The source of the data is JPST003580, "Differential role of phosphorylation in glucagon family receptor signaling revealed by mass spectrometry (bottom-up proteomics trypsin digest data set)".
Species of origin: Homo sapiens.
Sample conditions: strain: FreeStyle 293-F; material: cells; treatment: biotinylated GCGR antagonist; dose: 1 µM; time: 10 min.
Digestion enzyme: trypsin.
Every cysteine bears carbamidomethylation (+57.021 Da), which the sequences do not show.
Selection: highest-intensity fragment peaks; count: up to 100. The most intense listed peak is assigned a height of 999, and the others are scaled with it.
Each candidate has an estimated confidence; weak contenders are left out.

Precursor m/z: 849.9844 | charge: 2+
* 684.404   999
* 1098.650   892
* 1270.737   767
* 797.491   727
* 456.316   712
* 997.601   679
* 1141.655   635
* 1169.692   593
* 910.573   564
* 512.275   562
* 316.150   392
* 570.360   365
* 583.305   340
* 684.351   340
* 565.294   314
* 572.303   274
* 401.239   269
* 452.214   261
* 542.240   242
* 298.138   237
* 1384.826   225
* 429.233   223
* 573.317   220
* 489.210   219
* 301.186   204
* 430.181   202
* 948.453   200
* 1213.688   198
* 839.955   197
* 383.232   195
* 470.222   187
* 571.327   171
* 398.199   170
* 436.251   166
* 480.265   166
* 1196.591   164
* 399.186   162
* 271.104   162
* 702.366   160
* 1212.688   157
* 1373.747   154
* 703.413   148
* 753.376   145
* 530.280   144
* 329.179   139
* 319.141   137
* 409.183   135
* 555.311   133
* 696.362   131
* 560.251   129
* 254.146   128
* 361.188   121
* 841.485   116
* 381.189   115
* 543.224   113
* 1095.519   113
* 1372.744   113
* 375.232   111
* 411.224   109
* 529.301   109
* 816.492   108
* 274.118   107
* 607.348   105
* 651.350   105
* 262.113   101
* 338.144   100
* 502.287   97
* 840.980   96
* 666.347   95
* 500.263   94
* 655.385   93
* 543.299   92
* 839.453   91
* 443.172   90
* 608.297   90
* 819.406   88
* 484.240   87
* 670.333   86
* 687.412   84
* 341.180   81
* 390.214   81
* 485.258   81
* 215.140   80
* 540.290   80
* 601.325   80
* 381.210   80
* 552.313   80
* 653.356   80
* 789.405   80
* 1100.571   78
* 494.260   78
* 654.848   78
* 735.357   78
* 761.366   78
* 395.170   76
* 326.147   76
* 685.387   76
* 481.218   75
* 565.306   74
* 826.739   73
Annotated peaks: 456.316 = y4, 570.360 = y5, 684.404 = y6, 797.491 = y7, 910.573 = y8, 997.601 = y9, 1098.650 = y10, 1169.692 = y11, 1270.737 = y12, 316.150 = b3, 429.233 = b4, 530.280 = b5, 601.325 = b6, 702.366 = b7, 789.405 = b8, 298.138 = b3-18, 411.224 = b4-18, 512.275 = b5-18, 583.305 = b6-18, 684.351 = b7-18, 401.239 = a4, 502.287 = a5, 840.980 = prec-18^2+, 215.140 = internal-LT, 326.147 = internal-NNP, 841.485 = prec-18^2+ 13C
Peptide: ESVLTATSILNNPIVK - secure, 99%
Chemical formula: C75H131N19O25 | Theoretical neutral mass: 1697.9564 Da | Precursor error: -1.2 ppm | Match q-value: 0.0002 | From protein: DBIRD complex subunit ZNF326 (ZNF326, Q5BKZ1) | Position in protein: 444-459 | Species: Homo sapiens | Residues the ladder does not order: E1-V3, P13-K16